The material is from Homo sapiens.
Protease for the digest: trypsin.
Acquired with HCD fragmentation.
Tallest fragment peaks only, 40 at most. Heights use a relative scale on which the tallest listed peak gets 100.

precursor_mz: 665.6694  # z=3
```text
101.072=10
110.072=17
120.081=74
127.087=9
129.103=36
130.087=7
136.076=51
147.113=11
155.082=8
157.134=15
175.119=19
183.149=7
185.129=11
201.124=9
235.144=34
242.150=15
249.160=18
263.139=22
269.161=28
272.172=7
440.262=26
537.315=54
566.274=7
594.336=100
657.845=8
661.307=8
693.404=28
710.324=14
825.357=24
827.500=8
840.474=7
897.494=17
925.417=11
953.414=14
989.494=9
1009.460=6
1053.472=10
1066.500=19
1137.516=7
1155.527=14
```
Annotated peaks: 175.12 y1 | 272.17 y2 | 440.26 y4 | 537.32 y5 | 269.16 y5^2 | 594.34 y6 | 693.40 y7 | 840.47 y8 | 897.49 y9 | 185.13 b2 | 242.15 b3 | 1155.53 b14 | 1009.46 b12-H2O | 1137.52 b14-H2O | 157.13 a2 | 127.09 int GP-CO | 155.08 int GP | 120.08 immonium F
Peptide: ALGSSGPPSDGTAGFVGPPAPR, probability 0.90
Modified residues: none
Molecular formula: C87H135N25O29
From protein: Partitioning defective 6 homolog gamma (PARD6G, Q9BYG4)
Location: 262-283
Protein's organism: Homo sapiens